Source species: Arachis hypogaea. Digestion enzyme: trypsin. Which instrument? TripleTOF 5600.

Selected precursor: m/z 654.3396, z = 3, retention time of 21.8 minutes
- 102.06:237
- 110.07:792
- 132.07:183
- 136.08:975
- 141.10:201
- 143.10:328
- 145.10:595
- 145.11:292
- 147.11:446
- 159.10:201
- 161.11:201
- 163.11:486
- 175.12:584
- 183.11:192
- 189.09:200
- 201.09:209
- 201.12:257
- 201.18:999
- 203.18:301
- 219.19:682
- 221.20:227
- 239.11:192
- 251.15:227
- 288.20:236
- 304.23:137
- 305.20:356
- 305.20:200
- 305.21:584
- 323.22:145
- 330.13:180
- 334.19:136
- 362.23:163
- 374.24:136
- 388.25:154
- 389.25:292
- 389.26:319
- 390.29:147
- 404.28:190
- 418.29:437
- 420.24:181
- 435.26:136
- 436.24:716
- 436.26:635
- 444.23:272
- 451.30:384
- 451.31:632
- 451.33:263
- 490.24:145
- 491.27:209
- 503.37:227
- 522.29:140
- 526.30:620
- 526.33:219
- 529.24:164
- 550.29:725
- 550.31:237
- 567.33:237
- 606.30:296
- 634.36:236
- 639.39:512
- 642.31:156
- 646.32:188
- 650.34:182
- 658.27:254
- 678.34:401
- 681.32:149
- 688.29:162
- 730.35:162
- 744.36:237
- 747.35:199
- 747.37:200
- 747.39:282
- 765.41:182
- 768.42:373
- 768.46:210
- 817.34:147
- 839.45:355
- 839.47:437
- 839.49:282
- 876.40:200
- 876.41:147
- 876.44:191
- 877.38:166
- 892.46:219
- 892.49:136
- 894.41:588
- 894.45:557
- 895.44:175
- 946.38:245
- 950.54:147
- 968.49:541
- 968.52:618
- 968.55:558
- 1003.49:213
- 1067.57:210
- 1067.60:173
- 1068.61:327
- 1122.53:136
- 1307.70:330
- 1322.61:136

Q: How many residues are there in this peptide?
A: Its length is 14 residues.

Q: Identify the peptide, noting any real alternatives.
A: [iTRAQ8plex]-MNQSEVEAEIHTLR 0.99

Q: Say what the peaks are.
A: {"imm(H)": 110.07, "y1": 175.12, "y2": 288.20, "EAE internal": 330.13, "y3": 389.25, "y7 2+": 420.24, "a2": 522.29, "y4": 526.30, "b2": 550.29, "y5": 639.39, "b3": 678.34, "b4-H2O": 747.37, "y6": 768.42, "y7": 839.47, "b5-H2O": 876.41, "b5": 894.41, "y8": 968.52, "y9": 1067.57, "b7": 1122.53, "b9": 1322.61}

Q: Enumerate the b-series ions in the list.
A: b2, b3, b5, b7 and b9.